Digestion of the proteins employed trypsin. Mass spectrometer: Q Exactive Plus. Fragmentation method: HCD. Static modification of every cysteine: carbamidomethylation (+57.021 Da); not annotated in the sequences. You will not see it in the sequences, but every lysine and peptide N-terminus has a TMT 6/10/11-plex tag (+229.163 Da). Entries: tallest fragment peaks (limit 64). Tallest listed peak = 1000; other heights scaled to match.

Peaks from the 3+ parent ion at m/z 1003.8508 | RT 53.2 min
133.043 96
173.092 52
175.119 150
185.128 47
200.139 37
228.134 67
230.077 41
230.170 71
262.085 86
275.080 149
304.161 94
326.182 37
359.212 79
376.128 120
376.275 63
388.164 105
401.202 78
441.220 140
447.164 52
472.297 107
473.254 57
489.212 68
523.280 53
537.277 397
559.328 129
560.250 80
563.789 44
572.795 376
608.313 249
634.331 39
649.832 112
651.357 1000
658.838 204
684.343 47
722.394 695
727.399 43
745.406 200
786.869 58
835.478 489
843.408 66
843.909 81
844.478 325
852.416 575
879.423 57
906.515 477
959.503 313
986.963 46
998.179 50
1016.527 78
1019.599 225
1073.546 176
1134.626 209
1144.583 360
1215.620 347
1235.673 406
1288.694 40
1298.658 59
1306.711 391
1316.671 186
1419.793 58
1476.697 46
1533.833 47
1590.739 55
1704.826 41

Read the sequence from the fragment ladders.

A precursor at m/z 1003.8508 with charge 3+ means a neutral mass of 3008.531 Da.

y series, C-terminal end first, starting from the mass of water plus a proton (19.018):
y1 175.119: +156.101 = R
y2 304.161: +129.042 = E
y3 441.220: +137.059 = H
y5 651.357: +210.137 = a gap consistent with L/I + P
y6 722.394: +71.037 = A
y7 835.478: +113.084 = L/I
y8 906.515: +71.037 = A
y9 1019.599: +113.084 = L/I
y10 1134.626: +115.027 = D
y11 1235.673: +101.047 = T
y12 1306.711: +71.038 = A
y13 1419.793: +113.082 = L/I
y14 1533.833: +114.040 = N
Gap between the last y ion and the whole peptide (MH+): 1475.70 = unidentified residues

The b-ion series, read from the N-terminus, with a start of 1.007 (one proton):
b1 359.212: +358.205 = E with the terminal +229.16
b2 472.297: +113.085 = L/I
b3 559.328: +87.031 = S
b4 745.406: +186.078 = W
b5 844.478: +99.072 = V
b6 959.503: +115.025 = D
b7 1016.527: +57.024 = G
b8 1073.546: +57.019 = G
b9 1144.583: +71.037 = A
b10 1215.620: +71.037 = A
b11 1316.671: +101.051 = T
b12 1476.697: +160.026 = C(+57.02)
b13 1590.739: +114.042 = N

Result: ELSWVDGGAATCNLATDLALA[210.137 Da]HER, incomplete where a mass is shown. I and L are not distinguished.

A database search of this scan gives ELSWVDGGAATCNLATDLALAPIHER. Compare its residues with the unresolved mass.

- PI: calculated 210.137, observed 210.137
Its calculated mass is 3008.523 Da, and the precursor gives 3008.531.

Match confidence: 0.99
Ions assigned: 133.043 = imm. C(cam) | 173.092 = internal-AT | 175.119 = y1+ | 185.128 = internal-LA | 200.139 = internal-NL-CO | 228.134 = internal-NL | 230.077 = internal-DGG | 230.170 = intact tag | 262.085 = internal-TC | 275.080 = internal-CN | 304.161 = y2+ | 326.182 = y5++ | 359.212 = b1+ | 376.128 = internal-TCN | 388.164 = internal-CNL | 401.202 = internal-LATD | 441.220 = y3+ | 447.164 = internal-ATCN | 472.297 = b2+ | 489.212 = internal-TCNL | 537.277 = y4-NH3+ | 559.328 = b3+ | 634.331 = y5-NH3+ | 651.357 = y5+ | 722.394 = y6+ | 727.399 = b4-H2O+ | 745.406 = b4+ | 835.478 = y7+ | 844.478 = b5+ | 906.515 = y8+ | 959.503 = b6+ | 998.179 = p-NH3+++ | 1016.527 = b7+ | 1019.599 = y9+ | 1073.546 = b8+ | 1134.626 = y10+ | 1144.583 = b9+ | 1215.620 = b10+ | 1235.673 = y11+ | 1288.694 = y12-H2O+ | 1298.658 = b11-H2O+ | 1306.711 = y12+ | 1316.671 = b11+ | 1419.793 = y13+ | 1476.697 = b12+ | 1533.833 = y14+ | 1590.739 = b13+